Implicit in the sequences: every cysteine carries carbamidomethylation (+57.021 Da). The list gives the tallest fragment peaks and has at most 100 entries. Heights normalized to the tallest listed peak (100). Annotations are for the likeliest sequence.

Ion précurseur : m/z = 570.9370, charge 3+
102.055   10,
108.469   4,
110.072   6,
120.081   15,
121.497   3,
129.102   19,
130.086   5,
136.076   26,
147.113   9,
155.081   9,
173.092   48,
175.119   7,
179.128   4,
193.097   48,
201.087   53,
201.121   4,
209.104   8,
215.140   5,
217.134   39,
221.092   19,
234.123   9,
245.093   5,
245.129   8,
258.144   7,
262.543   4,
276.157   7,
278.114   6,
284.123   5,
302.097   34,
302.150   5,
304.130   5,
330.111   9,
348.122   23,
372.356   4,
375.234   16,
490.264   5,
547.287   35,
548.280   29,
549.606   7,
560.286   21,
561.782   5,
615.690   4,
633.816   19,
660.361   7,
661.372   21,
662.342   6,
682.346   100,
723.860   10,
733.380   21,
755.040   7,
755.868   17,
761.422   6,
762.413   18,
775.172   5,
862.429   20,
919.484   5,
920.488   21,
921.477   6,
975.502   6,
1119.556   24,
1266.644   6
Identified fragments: 147.113 (y1); 276.157 (y2); 662.342 (y5); 733.380 (y6); 862.429 (y7); 975.502 (y8); 1119.556 (y10); 560.286 (y10^2+); 1266.644 (y11); 633.816 (y11^2+); 682.346 (y12^2+); 755.868 (y13^2+); 201.087 (b2); 348.122 (b3); 129.102 (y1-H2O); 130.086 (y1-NH3); 258.144 (y2-H2O); 723.860 (y13-CH4SO^2+); 284.123 (b3-CH4SO); 330.111 (b3-H2O); 173.092 (a2); 549.606 (precursor-CH4SO^3+); 201.121 (internal SI); 217.134 (internal PF-CO); 245.093 (internal M[+15.9949]P); 245.129 (internal PF); 302.150 (internal PFG); 102.055 (immonium E); 120.081 (immonium F)
Call: AEM[+15.9949]PFGSIEATREEK (confidence 99%)
Mods: oxidation on M3
Calculated monoisotopic mass: 1709.7931 Da
Bond coverage: 10 of 14
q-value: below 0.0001
From protein: Nitroreductase (BSQ49_00535, A0A3Q8CAT6)
Protein positions: 173-187
Species: Liquorilactobacillus hordei
Precursor neutral mass: 1709.789 Da
Stretches of unproven order: A1-E2, G6-S7, T11-E13

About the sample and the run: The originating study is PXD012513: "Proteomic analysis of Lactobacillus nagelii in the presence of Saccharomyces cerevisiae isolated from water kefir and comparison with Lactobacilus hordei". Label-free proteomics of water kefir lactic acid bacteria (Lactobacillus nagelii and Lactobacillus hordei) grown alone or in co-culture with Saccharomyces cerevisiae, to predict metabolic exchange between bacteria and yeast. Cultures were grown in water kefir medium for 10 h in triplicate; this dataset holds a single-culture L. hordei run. Sample details: organism: Liquorilactobacillus hordei; strain: TMW 1.1822; material: whole culture cells; treatment: none (single culture); time: 10 hour; medium: water kefir medium. Digestion was done with trypsin. Run on Q Exactive HF, fragmented with HCD.